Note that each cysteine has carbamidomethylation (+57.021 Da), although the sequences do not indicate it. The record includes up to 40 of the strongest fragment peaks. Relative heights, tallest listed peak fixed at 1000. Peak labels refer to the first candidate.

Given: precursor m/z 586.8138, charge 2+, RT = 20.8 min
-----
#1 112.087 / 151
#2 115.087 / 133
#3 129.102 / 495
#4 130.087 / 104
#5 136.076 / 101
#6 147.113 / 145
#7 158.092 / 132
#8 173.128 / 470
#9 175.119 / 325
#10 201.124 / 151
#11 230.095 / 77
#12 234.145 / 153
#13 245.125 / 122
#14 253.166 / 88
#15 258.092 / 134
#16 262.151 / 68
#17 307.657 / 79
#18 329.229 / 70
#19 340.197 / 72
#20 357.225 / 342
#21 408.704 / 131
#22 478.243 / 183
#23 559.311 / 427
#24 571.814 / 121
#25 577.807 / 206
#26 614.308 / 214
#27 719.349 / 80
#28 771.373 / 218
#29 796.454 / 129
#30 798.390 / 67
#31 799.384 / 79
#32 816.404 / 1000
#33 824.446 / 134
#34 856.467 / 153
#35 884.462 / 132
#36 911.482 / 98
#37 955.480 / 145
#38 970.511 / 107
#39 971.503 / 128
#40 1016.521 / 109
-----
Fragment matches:
175.119 → y1
262.151 → y2
719.349 → y6
816.404 → y7
408.704 → y7(2+)
201.124 → b2
357.225 → b3
614.308 → b5
307.657 → b5(2+)
824.446 → b7
911.482 → b8
158.092 → y1-NH3
245.125 → y2-NH3
798.390 → y7-H2O
799.384 → y7-NH3
955.480 → y8-NH3
478.243 → y8-NH3(2+)
340.197 → b3-NH3
173.128 → a2
329.229 → a3
796.454 → a7
577.807 → precursor-H2O(2+)
230.095 → internal-PC-CO
258.092 → internal-PC
112.087 → imm(R-NH3)
Hits: {"SLRPCPLSSR": 0.99}
Chemical formula: C48H85N17O15S
Theoretical neutral mass: 1171.6132 Da
Precursor mass error: -0.1 ppm
Share of listed intensity explained: 64%
Observed mass: 1171.613 Da
Order not fixed by the main ion series: S1-L2, P6-L7

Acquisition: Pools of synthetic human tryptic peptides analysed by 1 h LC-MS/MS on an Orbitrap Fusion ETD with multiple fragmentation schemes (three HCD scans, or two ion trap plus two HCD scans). The sample: run type: standard. Precursors were fragmented using HCD. Source: synthetic peptides.